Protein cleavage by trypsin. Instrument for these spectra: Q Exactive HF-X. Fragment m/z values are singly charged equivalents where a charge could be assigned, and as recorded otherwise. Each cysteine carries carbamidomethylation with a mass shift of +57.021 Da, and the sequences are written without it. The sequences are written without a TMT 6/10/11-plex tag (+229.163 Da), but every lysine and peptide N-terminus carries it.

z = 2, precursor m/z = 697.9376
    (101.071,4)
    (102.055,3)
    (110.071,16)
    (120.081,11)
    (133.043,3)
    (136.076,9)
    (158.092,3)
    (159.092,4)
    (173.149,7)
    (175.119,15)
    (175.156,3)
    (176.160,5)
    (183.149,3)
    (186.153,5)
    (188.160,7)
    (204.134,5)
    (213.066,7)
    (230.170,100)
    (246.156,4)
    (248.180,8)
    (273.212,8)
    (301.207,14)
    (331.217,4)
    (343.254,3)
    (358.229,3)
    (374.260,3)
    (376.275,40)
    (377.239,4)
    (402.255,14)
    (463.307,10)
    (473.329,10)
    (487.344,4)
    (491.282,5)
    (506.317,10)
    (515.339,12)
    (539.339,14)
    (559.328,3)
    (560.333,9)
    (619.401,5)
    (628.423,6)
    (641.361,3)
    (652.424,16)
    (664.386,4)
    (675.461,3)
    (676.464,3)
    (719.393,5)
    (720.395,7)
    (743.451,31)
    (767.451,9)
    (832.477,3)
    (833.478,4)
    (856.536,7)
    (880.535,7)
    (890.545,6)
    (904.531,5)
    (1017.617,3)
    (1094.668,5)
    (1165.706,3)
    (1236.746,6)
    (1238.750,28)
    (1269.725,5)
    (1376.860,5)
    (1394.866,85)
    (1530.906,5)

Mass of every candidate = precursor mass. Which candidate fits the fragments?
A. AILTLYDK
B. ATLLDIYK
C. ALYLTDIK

Candidate B, ATLLDIYK. In terms of matched b and y ions, the counts are 5 for A, 12 for B and 3 for C.

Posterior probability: 99%
Fragment annotation:
tag ion 230.17
prec 1394.87
y1 376.28
b5 743.45
y3 652.42
b2 402.26
y2 539.34
b1 301.21
b3 515.34
y4 767.45
Y immonium 136.08
a1 273.21
y5 880.54
b6 856.54
b4 628.42
y7 1094.67
a3 487.34
a2 374.26